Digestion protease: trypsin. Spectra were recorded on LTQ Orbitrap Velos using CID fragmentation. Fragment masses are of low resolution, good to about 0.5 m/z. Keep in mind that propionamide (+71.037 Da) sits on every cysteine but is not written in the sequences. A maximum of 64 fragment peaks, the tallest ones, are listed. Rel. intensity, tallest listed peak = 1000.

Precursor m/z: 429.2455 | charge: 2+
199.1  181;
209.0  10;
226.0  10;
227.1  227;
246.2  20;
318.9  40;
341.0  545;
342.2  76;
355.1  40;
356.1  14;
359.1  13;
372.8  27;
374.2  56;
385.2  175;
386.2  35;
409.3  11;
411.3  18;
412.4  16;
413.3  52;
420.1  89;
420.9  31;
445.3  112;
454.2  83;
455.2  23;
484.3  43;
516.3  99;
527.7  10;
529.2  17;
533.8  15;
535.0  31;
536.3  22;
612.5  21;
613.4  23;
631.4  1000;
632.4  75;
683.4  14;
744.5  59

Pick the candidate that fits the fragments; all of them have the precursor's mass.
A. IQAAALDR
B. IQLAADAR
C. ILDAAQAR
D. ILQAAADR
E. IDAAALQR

The peptide is ILDAAQAR (C).

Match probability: 0.99
Interpreted peaks:
199.1	a2
227.1	b2
246.2	y2
342.2	b3
372.8	y7(2+)
374.2	y3
385.2	a4
413.3	b4
420.1	prec-H2O(2+)
445.3	y4
484.3	b5
516.3	y5
612.5	b6
613.4	y6-H2O
631.4	y6
632.4	y6 isotope
744.5	y7